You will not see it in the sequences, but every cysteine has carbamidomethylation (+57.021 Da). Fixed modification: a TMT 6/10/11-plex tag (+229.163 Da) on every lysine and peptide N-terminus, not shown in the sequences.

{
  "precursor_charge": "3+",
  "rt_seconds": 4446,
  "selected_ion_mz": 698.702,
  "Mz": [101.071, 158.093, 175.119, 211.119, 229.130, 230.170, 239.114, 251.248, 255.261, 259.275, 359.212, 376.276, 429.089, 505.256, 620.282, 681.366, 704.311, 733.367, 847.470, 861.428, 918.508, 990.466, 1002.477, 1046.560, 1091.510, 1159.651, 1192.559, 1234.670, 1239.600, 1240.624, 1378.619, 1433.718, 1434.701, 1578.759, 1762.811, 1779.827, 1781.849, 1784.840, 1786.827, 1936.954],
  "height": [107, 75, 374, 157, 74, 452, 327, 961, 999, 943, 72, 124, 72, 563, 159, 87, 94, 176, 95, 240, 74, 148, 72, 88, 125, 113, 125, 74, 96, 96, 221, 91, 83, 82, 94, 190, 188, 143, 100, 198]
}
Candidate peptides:
- EKGETTEQLN(deam)CVAR (confidence 99%)
Chemical formula: C81[13C]8H150N22[15N]2O31S; Theoretical neutral mass: 2093.0829 Da; Intensity explained: 35%; Bonds covered: 10 of 13; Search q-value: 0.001; Species: Mytilus galloprovincialis
Peak labels: imm Q (101.071), y1-NH3 (158.093), y1 (175.119), y2-NH3 (229.130), tag ion (230.170), b1 (359.212), y4 (505.256), y5 (620.282), b8++ (681.366), y6 (733.367), y7 (861.428), y8 (990.466), y9 (1091.510), y10 (1192.559), y12 (1378.619)

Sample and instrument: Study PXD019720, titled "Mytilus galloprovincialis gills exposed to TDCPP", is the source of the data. Origin (species): Mytilus galloprovincialis. Recorded for this sample: run type: fraction series; material: gills; mixed conditions: control, solvent control (acetone) and TDCPP 10 µg/L at 7 and 28 days; extract: high pH reversed-phase peptide fraction; fraction: fraction 1. The sample was digested using trypsin. Analysis was carried out on LTQ Orbitrap Elite.